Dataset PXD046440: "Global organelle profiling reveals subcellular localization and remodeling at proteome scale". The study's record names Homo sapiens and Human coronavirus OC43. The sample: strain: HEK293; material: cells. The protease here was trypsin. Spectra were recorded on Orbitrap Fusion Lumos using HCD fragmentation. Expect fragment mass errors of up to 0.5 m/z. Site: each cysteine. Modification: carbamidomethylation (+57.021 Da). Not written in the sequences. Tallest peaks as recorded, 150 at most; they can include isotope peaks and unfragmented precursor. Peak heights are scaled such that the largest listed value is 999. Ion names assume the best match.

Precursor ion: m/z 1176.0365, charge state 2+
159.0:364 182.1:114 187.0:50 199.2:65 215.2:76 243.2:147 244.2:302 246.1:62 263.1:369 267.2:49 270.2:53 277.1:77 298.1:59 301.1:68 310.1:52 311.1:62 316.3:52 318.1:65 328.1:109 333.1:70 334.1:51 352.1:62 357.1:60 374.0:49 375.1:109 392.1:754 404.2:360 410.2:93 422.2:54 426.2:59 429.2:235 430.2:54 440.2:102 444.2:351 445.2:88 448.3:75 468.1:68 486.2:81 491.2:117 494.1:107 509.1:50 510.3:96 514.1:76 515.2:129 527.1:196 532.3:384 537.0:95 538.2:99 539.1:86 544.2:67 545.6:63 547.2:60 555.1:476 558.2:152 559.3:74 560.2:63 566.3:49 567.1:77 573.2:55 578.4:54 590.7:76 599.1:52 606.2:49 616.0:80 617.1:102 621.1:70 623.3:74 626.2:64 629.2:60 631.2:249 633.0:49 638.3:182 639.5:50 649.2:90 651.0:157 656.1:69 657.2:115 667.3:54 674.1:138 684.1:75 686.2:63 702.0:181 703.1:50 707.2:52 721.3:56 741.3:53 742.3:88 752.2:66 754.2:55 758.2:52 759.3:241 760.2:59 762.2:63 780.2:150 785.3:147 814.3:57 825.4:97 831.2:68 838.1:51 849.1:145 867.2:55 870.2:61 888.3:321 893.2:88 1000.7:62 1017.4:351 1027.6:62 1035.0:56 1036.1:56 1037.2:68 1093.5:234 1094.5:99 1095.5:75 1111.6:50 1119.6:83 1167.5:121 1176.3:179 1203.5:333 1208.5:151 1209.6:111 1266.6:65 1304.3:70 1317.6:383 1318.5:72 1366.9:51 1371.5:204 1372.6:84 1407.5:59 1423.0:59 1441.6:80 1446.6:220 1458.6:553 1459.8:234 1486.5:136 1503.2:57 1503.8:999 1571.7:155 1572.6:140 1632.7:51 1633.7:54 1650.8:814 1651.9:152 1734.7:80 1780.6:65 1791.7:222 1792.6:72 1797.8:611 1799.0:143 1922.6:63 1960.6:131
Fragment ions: 444.2 y(4), 558.2 y(5), 721.3 y(6), 1093.5 y(10), 547.2 y(10)^2+, 1208.5 y(11), 1371.5 y(12), 1458.6 y(13), 1571.7 y(14), 1734.7 y(15), 1791.7 y(16), 1119.6 y(19)^2+, 429.2 b(3), 560.2 b(4), 617.1 b(5), 780.2 b(6), 893.2 b(7), 426.2 y(4)-H2O, 538.2 y(10)-H2O^2+, 1441.6 y(13)-NH3, 599.1 b(5)-H2O, 762.2 b(6)-H2O, 215.2 a(2), 532.3 a(4), 752.2 a(6), 243.2 b(2) or y(2)-NH3, 159.0 imm W, 430.2 b(3) iso1, 445.2 y(4) iso1, 559.3 y(5) iso1, 1094.5 y(10) iso1, 1209.6 y(11) iso1, 1372.6 y(12) iso1, 1459.8 y(13) iso1, 1572.6 y(14) iso1, 1792.6 y(16) iso1
Best hit: LEWMGYISYDGSNNYNPSLK (prob. 99%)
Modified residues: none | Calculated mass: 2350.0576 Da | Precursor error: +0.4 ppm | Matched intensity: 27% | Bonds covered: 12 of 19 | Order not shown by the fragments: E2-W3, G11-N14, P17-K20